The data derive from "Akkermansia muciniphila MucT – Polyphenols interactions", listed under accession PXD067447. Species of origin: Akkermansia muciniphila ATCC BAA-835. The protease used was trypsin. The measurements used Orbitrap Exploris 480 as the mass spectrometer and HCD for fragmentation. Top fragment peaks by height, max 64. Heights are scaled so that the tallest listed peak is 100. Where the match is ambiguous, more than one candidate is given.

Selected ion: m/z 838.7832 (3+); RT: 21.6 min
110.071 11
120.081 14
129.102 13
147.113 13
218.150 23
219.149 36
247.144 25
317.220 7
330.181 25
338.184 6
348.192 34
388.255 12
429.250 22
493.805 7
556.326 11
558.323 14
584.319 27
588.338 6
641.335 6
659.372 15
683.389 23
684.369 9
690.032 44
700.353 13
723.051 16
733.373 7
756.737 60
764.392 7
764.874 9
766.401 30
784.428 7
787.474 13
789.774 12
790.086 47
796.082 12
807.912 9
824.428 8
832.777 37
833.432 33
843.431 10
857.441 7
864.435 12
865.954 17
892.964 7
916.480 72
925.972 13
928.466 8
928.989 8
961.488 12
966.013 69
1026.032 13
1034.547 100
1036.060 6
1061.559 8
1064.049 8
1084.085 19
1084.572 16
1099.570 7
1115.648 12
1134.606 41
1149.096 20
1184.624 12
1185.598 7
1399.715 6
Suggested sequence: FVTVHVTGGRTEDEAKKAAEAVAK (almost certain, 99%)
Modifications: none
Monoisotopic mass: 2513.3238 Da
Share of listed intensity explained: 74%
Cleavages seen: 15 of 23
Taxon: Akkermansia muciniphila
Order not shown by the fragments: F1-V2, G8-D13, A15-K16, A19-E20
Explained peaks: 147.113 y1, 218.150 y2, 317.220 y3, 388.255 y4, 588.338 y6, 659.372 y7, 787.474 y8, 493.805 y10++, 1115.648 y11, 558.323 y11++, 865.954 y17++, 916.480 y18++, 966.013 y19++, 1034.547 y20++, 1084.085 y21++, 723.051 y21+++, 1134.606 y22++, 756.737 y22+++, 247.144 b2, 348.192 b3, 584.319 b5, 683.389 b6, 784.428 b7, 1399.715 b13, 700.353 b13++, 764.874 b14++, 864.435 b16++, 1064.049 b20++, 1099.570 b21++, 1149.096 b22++, 1184.624 b23++, 129.102 y1-H2O, 857.441 y17-NH3++, 1026.032 y20-NH3++, 330.181 b3-H2O, 429.250 b4-H2O, 219.149 a2, 556.326 a5, 832.777 parent-H2O+++, 338.184 TVH internal, 110.071 immonium H, 120.081 immonium F